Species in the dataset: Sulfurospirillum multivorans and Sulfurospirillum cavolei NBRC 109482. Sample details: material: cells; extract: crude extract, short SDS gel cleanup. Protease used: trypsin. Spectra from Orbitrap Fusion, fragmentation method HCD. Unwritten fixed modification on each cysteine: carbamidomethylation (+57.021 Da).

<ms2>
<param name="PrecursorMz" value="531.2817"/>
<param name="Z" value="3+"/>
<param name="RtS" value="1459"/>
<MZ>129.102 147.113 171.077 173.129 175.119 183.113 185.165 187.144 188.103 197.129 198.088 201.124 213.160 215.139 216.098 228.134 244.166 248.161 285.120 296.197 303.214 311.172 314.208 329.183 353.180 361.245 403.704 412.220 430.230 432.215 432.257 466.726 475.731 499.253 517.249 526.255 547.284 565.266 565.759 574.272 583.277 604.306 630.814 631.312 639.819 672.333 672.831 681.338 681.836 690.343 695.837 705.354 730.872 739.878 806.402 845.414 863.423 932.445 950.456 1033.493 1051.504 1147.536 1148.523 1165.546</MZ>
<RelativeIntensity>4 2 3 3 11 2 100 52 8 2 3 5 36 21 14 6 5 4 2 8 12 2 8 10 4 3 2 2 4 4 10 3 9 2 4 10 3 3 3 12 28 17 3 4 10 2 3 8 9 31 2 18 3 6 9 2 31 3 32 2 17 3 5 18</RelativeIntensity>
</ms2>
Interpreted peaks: y(1) +R (175.12); y(2) +K (303.21); y(3) +E (432.26); y(4) +D (547.28); y(5) +G (604.31); y(6) +T (705.35); y(6)^2+ (353.18); y(7) +T (806.40); y(7)^2+ (403.70); y(8) +G (863.42); y(8)^2+ (432.22); y(9) +S (950.46); y(9)^2+ (475.73); y(10) +T (1051.50); y(10)^2+ (526.26); y(11) +N (1165.55); y(11)^2+ (583.28); y(12)^2+ +L (639.82); y(13)^2+ +T (690.34); y(14)^2+ +V (739.88); b(2) +IV (213.16); b(3) +T (314.21); y(8)-H2O (845.41); y(9)-H2O (932.45); y(9)-H2O^2+ (466.73); y(10)-H2O (1033.49); y(10)-H2O^2+ (517.25); y(11)-H2O (1147.54); y(11)-NH3 (1148.52); y(11)-H2O^2+ (574.27); y(12)-H2O^2+ (630.81); y(12)-NH3^2+ (631.31); y(13)-H2O^2+ (681.34); y(13)-NH3^2+ (681.84); y(14)-H2O^2+ (730.87); b(3)-H2O (296.20); a(2) (185.17); int VT-CO (173.13); int VT-H2O (183.11); int TL-CO (187.14); int NT-CO (188.10); int TL-H2O (197.13); int NT-H2O (198.09); int VT (201.12); int TL (215.14); int NT (216.10); int LN (228.13); int TLN-H2O (311.17); int TLN (329.18); int TLNT (430.23)
Best candidate: IVTLNTSGTTGDEKR [0.99]
PTMs: none | Elemental formula: C65H114N20O26 | Calculated mass: 1590.8213 Da | Cleavages seen: 14 of 14